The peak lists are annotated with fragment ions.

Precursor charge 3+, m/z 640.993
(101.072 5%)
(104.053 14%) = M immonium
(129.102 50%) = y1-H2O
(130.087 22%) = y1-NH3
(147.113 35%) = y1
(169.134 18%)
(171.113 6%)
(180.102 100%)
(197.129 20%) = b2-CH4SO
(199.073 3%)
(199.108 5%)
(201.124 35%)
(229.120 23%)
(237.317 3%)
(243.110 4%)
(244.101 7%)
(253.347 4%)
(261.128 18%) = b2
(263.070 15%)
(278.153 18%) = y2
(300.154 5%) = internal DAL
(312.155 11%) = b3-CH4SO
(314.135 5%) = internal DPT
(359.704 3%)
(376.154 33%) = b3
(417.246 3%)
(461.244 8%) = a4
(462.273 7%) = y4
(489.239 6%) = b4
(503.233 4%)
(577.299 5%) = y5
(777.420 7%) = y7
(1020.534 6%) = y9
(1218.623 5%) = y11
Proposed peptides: {"LM[+15.9949]DIVDPTDKTVDALMK": "confident, 99%"}
Modifications: oxidation on M2
Matched intensity: 53%
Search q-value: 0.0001
From protein: Small ribosomal subunit protein uS10 (rpsJ, Q0K613)
Protein positions: 73-89
Species: Cupriavidus necator
Measured neutral mass: 1919.957 Da
Residues whose order the peaks leave open: L1-M2, V5-D6, P7-T8, D9-K10, T11-V12, A14-L15

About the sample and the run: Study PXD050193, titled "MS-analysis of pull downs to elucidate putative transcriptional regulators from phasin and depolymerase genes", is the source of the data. Material from Cupriavidus necator H16 was analysed. The sample: strain: Re2058/pCB113 (derived from H16); material: promoter pull-down eluate from crude protein extract; medium: mineral salts medium with canola oil and urea; treatment: promoter DNA pull-down. Digestion protease: trypsin. Source instrument: Q Exactive HF. Processing: isotope clusters collapsed and converted to charge 1; other peaks left as measured.